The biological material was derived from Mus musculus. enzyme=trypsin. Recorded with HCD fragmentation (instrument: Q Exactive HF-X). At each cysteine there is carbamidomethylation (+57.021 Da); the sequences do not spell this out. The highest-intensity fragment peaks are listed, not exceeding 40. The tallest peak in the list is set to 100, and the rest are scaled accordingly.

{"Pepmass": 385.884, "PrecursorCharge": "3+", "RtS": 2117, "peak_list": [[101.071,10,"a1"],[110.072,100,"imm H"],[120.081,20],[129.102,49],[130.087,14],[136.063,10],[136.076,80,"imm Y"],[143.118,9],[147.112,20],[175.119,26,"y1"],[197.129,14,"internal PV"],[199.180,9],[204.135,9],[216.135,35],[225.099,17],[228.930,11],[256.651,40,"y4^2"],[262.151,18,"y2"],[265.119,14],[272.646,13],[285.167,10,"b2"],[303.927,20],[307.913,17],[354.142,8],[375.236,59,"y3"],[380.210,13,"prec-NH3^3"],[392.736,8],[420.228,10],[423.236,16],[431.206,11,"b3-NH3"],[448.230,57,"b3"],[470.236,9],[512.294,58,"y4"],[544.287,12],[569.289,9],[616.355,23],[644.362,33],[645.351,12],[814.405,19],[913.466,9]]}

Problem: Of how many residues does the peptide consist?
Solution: The peptide is 9 residues long.

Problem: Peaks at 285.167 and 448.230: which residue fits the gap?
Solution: Gap: 163.063 | Match: tyrosine (Y) | Residue mass: 163.063

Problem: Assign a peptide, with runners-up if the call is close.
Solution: QRYPVHLSR
Chance of being right: 99%